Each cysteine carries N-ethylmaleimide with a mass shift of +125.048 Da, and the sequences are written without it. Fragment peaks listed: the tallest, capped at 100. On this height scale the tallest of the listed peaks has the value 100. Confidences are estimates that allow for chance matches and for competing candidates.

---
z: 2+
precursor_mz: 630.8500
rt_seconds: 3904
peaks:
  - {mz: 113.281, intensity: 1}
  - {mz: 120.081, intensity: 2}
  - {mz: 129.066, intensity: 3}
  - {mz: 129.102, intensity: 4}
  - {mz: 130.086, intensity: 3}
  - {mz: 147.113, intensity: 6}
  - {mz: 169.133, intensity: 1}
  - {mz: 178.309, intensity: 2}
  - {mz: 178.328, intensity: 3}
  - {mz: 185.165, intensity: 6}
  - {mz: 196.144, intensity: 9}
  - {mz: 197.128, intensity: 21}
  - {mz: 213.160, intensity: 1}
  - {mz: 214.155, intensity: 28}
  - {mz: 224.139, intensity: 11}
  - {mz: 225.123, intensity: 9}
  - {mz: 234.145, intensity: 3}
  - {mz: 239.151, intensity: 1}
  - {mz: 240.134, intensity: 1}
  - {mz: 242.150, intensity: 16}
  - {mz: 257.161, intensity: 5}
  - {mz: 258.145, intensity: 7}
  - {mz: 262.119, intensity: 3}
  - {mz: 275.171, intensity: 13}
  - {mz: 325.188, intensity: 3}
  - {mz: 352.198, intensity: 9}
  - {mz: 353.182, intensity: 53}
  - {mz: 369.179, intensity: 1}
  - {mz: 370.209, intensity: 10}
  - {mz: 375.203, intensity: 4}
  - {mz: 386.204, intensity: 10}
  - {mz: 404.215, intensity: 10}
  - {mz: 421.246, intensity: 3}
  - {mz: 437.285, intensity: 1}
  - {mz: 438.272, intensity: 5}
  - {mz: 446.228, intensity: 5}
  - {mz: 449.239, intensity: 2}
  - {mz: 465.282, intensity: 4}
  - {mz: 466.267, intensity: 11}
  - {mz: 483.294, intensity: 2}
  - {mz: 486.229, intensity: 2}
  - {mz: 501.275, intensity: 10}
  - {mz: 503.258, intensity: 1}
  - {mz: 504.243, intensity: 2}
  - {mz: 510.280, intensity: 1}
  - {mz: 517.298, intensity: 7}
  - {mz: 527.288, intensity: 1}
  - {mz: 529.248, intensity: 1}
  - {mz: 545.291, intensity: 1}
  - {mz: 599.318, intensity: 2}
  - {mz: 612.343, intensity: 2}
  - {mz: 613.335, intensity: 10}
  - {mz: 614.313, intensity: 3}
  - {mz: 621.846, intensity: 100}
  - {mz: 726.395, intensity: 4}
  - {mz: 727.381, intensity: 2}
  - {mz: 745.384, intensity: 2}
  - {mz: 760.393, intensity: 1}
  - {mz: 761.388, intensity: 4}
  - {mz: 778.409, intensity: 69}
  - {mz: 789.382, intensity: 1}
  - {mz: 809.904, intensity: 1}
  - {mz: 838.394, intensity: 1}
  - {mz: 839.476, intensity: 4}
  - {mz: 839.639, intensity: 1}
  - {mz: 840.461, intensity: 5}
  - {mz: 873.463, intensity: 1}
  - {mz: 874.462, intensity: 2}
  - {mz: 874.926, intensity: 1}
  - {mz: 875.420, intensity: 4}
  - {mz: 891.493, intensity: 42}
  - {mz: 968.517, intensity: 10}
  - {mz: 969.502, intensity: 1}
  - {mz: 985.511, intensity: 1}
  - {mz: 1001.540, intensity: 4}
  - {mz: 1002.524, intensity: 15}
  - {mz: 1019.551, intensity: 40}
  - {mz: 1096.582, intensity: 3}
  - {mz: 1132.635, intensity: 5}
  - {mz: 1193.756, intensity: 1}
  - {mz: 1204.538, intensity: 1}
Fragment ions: y1 +K 147.113; y2 +Q 275.171; y3 +E 404.215; y4 +I 517.298; y6 +FN 778.409; y7 +I 891.493; y8 +Q 1019.551; y8^2+ 510.280; y9 +L 1132.635; b2 +QL 242.150; b3 +Q 370.209; b4 +I 483.294; y1-H2O 129.102; y1-NH3 130.086; y2-H2O 257.161; y2-NH3 258.145; y3-H2O 386.204; y5-NH3 614.313; y6-H2O 760.393; y6-NH3 761.388; y7-NH3 874.462; y8-H2O 1001.540; y8-NH3 1002.524; y8-H2O^2+ 501.275; b2-H2O 224.139; b2-NH3 225.123; b3-H2O 352.198; b3-NH3 353.182; b4-H2O 465.282; b4-NH3 466.267; b5-NH3 613.335; b6-H2O 726.395; b6-NH3 727.381; b7-H2O 839.476; b7-NH3 840.461; b8-H2O 968.517; b8-NH3 969.502; b9-H2O 1096.582; a2 214.155; precursor-H2O^2+ 621.846; FN internal 262.119; IFN internal 375.203; QIFN internal 503.258; FNIE internal 504.243; immonium F 120.081
Best candidate: QLQIFNIEQK (near certain)
PTMs: none | Elemental formula: C57H93N15O17 | Monoisotopic mass: 1259.6874 Da | Cleavages seen: 8 of 9 | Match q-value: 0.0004 | Measured neutral mass: 1259.685 Da | Residues the ladder does not order: F5-N6

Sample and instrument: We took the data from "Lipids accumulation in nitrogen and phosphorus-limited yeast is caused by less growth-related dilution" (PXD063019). The study covers Yarrowia lipolytica and Rhodotorula toruloides. Recorded for this sample: strain: IFO0880; material: cells; method: label-free data-dependent acquisition, Orbitrap Fusion Lumos. enzyme=trypsin. Precursors were fragmented using HCD.